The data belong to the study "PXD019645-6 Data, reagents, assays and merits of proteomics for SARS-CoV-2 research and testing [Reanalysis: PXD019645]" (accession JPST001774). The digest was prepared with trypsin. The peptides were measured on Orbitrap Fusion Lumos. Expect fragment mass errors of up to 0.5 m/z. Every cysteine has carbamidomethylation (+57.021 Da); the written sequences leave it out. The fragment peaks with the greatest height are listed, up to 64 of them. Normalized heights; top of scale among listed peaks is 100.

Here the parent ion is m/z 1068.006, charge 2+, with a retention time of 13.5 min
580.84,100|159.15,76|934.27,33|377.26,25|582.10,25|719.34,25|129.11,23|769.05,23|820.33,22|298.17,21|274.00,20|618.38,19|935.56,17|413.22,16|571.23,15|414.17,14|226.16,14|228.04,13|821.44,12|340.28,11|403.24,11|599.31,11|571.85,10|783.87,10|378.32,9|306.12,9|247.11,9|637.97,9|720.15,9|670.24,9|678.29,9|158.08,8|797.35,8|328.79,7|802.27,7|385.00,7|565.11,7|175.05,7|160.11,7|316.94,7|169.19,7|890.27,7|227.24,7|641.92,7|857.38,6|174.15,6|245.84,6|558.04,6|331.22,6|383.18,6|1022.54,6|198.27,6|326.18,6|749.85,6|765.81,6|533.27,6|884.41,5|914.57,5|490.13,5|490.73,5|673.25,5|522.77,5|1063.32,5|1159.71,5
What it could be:
* [Gln->pyro-Glu]-QDVSWFDDPKNTTGALTTR: firm, 99%
Calculated mass: 2133.9967 Da
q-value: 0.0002
Measured neutral mass: 2133.997 Da
Peak annotations: immonium W at 159.15, y(9) at 934.27, y(3) at 377.26, b(5)-NH3 at 582.10, y(7) at 719.34, y(14)²⁺ at 769.05, y(8) at 820.33, a(3) at 298.17, y(6) at 618.38, b(4) at 413.22, a(5) at 571.23, y(8) M+1 at 821.44, b(5) at 599.31, y(12)²⁺ at 637.97, y(7) M+1 at 720.15, y(1)-NH3 at 158.08, y(1) at 175.05, b(3) at 326.18, y(11) at 1159.71